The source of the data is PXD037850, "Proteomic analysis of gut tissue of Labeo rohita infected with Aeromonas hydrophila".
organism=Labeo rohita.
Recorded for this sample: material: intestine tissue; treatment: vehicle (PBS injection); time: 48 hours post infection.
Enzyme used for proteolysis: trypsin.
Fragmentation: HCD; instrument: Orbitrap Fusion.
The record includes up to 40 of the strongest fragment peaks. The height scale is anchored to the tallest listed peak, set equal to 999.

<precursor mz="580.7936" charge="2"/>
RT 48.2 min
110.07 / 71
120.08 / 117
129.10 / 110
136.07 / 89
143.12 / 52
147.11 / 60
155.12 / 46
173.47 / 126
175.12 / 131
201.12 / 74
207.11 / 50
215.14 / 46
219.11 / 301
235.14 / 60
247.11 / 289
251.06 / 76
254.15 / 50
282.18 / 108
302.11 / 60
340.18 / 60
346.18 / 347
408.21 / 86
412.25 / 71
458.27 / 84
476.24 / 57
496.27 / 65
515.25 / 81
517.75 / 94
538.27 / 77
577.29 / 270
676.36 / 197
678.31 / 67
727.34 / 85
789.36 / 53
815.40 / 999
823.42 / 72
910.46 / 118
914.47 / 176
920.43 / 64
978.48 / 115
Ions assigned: y1 at 175.12; y4 at 458.27; y7 at 815.40; y7++ at 408.21; y8 at 914.47; b2 at 247.11; b3 at 346.18; b3-CH4SO at 282.18; a2 at 219.11
Candidate sequences:
  M(ox)VVPMESPVR: 90%
Chemical formula: C49H85N13O15S2; Theoretical neutral mass: 1159.5730 Da; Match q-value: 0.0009; From protein: Cytochrome c oxidase subunit 2 (COX2, H9C4W7); Protein positions: 142-151; Residues whose order the peaks leave open: M1-V2, P4-E6, S7-V9